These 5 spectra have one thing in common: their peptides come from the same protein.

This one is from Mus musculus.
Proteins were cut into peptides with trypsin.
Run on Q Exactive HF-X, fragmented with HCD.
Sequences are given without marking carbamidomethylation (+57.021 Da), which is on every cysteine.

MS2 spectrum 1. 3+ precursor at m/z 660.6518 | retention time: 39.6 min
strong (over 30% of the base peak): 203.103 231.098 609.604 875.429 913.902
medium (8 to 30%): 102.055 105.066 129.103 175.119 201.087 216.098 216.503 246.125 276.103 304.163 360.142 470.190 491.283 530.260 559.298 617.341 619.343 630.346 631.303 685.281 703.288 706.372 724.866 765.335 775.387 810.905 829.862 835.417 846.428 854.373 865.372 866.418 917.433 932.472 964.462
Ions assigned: 231.098 (b2), 203.103 (a2), 875.429 (y17++), 706.372 (y8), 835.417 (y9), 619.343 (y7), 964.462 (y10), 129.103 (y1-H2O), 866.418 (y17-H2O++), 810.905 (y16++), 491.283 (y5), 102.055 (imm(E)), 775.387 (y15++), 917.433 (b8), 360.142 (b3), 765.335 (b15-NH3++), 201.087 (internal EA), 724.866 (y14++)
Best hit: TEEATKEQVEESGAGSSLK (0.99)
Probable second peptide in the scan: SQEGTAEIPAECQEEHSKTPEER, 4+, precursor 661.30. Ions: 175.119 (y1), 216.098 (b2), 304.163 (y2), 530.260 (y4), 631.303 (y5), 703.288 (b7), 846.428 (y7)

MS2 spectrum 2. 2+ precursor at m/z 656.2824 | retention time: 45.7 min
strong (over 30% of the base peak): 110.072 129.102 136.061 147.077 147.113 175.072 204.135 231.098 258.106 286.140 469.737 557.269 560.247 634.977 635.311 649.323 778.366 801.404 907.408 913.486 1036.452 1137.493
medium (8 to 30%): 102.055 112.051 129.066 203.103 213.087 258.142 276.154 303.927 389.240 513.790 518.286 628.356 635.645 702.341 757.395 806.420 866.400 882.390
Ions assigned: 907.408 (y7), 1036.452 (y8), 129.102 (y1-H2O), 778.366 (y6), 258.106 (b3-H2O), 1137.493 (y9), 560.247 (y9-H2O++), 147.113 (y1), 147.077 (a2), 175.072 (b2), 649.323 (y5), 389.240 (y3), 276.154 (y2), 518.286 (y4), 102.055 (imm(E)), 258.142 (y2-H2O)
Best hit: SSTEEEMEIEK (0.99)

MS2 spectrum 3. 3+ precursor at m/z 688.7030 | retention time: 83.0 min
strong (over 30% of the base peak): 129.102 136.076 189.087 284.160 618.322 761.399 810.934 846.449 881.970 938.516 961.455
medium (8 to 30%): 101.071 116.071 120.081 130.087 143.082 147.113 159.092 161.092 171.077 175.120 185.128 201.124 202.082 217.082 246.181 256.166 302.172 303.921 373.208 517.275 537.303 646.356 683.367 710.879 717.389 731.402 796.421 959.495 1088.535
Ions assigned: 846.449 (y14++), 881.970 (y15++), 761.399 (y12++), 284.160 (b3-H2O), 810.934 (y13++), 189.087 (b2), 938.516 (y16++), 129.102 (y1-H2O), 136.076 (imm(Y)), 147.113 (y1), 161.092 (a2), 302.172 (b3), 246.181 (y2), 171.077 (b2-H2O), 373.208 (b4), 143.082 (internal AA), 185.128 (internal LA), 537.303 (y4), 646.356 (y10++), 101.071 (imm(Q)), 959.495 (b17++), 256.166 (internal LAA), 130.087 (y1-NH3), 710.879 (y11++), 201.124 (internal VT)
Best hit: STLAAVTEERDQLLYQVK (0.99)
Probable second peptide in the scan: SNPVHEIQSLDEVTNLDR, 3+, precursor 689.34. Ions: 175.120 (y1), 202.082 (b2), 517.275 (y4), 618.322 (y5), 717.389 (y6), 961.455 (y8)

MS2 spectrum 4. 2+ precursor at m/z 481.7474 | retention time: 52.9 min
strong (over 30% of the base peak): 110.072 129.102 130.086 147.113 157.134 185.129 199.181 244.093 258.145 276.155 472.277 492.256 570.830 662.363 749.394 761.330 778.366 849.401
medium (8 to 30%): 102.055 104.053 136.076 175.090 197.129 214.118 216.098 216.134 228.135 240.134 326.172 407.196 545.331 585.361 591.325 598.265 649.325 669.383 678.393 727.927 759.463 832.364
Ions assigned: 129.102 (y1-H2O), 849.401 (y7), 778.366 (y6), 157.134 (a2), 147.113 (y1), 185.129 (b2), 130.086 (y1-NH3), 258.145 (y2-H2O), 276.155 (y2), 104.053 (imm(M)), 649.325 (y5), 102.055 (imm(E)), 407.196 (y3)
Best hit: IAELEMEK (0.99)

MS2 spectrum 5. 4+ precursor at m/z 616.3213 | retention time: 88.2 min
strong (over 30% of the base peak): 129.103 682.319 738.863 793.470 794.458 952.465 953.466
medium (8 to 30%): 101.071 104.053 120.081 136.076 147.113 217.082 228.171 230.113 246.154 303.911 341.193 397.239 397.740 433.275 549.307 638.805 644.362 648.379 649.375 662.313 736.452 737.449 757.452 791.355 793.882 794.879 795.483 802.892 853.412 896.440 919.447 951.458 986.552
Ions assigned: 682.319 (y12++), 953.466 (y17++), 738.863 (y13++), 791.355 (y7), 802.892 (y14++), 919.447 (y8), 853.412 (y15++), 638.805 (y11++), 662.313 (y6), 644.362 (b6), 246.154 (y2), 757.452 (b7), 101.071 (imm(Q)), 228.171 (b2), 217.082 (internal SE), 230.113 (internal TQ), 986.552 (b9), 793.882 (y14-H2O++)
Best hit: VKEISSLTQLSEEVKESAEEAR (0.99)
Probable second peptide in the scan: LNRLPAAGVGDMVMATVK, 3+, precursor 615.00. Ions: 147.113 (y1), 549.307 (y5), 648.379 (y6), 793.470 (b8), 951.458 (y9)

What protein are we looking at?
Golgb1 protein (Golgb1, B2RWW2).